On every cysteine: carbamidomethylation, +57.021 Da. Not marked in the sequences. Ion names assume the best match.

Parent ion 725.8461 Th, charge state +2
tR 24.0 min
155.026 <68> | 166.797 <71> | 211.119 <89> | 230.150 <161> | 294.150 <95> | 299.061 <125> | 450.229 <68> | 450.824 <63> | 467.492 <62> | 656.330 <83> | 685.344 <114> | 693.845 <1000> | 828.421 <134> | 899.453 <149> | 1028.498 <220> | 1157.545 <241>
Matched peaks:
| m/z | ion |
|---|---|
| 294.150 | y2 |
| 656.330 | b6 |
| 828.421 | b8 |
| 899.453 | b9 |
| 450.229 | b9^2 |
| 1028.498 | b10 |
| 1157.545 | b11 |
| 230.150 | y2-CH4SO |
| 211.119 | b2-NH3 |
| 693.845 | prec-CH4SO^2 |
Best match: ARVEAETAAEEM(ox)K
Est. probability: 90%
PTMs: oxidation on M12
Chemical formula: C58H99N17O24S
Error: +0.5 ppm
Intensity explained: 82%
Backbone bonds with an ion: 5 of 12
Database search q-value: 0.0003
Protein's organism: Entamoeba histolytica
Residues whose order the peaks leave open: A1-E6, T7-A8, M12-K13

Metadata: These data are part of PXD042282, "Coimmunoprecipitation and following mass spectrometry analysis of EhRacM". Species of origin: Entamoeba histolytica HM-1:IMSS. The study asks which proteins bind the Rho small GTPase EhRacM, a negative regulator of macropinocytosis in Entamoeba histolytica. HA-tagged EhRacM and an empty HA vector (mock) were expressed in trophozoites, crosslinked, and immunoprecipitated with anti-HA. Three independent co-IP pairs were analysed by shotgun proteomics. Recorded for this sample: strain: HM-1:IMSS; material: trophozoites; genotype: HA-EhRacM overexpression; treatment: DSP crosslinking; medium: BIS medium; extract: anti-HA co-immunoprecipitation eluate. Proteolysis was carried out with trypsin. Mass spectrometer: Orbitrap Fusion Lumos.